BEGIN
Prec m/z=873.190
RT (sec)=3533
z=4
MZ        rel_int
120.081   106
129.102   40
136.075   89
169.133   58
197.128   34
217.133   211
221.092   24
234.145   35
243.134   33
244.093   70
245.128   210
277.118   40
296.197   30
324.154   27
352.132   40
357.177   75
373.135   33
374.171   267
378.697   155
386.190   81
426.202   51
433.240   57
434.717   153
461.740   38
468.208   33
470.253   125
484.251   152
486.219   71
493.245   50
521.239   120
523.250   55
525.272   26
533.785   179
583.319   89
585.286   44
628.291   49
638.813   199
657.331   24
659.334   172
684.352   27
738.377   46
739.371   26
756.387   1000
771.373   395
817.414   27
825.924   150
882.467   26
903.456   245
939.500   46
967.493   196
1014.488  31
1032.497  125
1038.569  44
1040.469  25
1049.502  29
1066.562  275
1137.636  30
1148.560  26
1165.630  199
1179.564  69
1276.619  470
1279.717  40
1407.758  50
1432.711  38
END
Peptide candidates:
1) SAIRDNNPVVVLENELMYGVPFEFPPEAQSK	very strong
Mods: none
Matched intensity: 93%
Bond coverage: 18 of 30
Protein's organism: Homo sapiens
Explained peaks: y2 234.15, y4 433.24, y6 659.33, y7 756.39, y7^2 378.70, y8 903.46, y9 1032.50, y10 1179.56, y11 1276.62, y11^2 638.81, y13 1432.71, b6 657.33, b7 771.37, b7^2 386.19, b8^2 434.72, b9 967.49, b9^2 484.25, b10 1066.56, b10^2 533.79, b11 1165.63, b11^2 583.32, b13 1407.76, b15^2 825.92, b16^2 882.47, y1-H2O 129.10, y7-H2O 738.38, y9-H2O 1014.49, b5-H2O 525.27, b8-NH3^2 426.20, b15-NH3^2 817.41, a9 939.50, a10 1038.57, a11 1137.64, internal-PV-CO 169.13, internal-PV 197.13, internal-PF-CO 217.13, internal-YG 221.09, internal-LE 243.13, internal-EN 244.09, internal-PF 245.13, internal-FE 277.12, internal-PVV 296.20, internal-PPE 324.15, internal-MYG 352.13, internal-LEN 357.18, internal-ENE 373.14, internal-PFE 374.17, internal-LENE 486.22, internal-PFEF 521.24, internal-PPEAQ 523.25, immonium F 120.08, immonium Y 136.08

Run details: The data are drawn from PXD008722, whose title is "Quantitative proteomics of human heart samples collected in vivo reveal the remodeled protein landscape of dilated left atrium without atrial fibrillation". Organism: Homo sapiens. Conditions of this sample: material: right atrium biopsy; clinical group: mitral valve regurgitation; fraction: 4. Protein digestion was performed with trypsin. Measured on Q Exactive (HCD).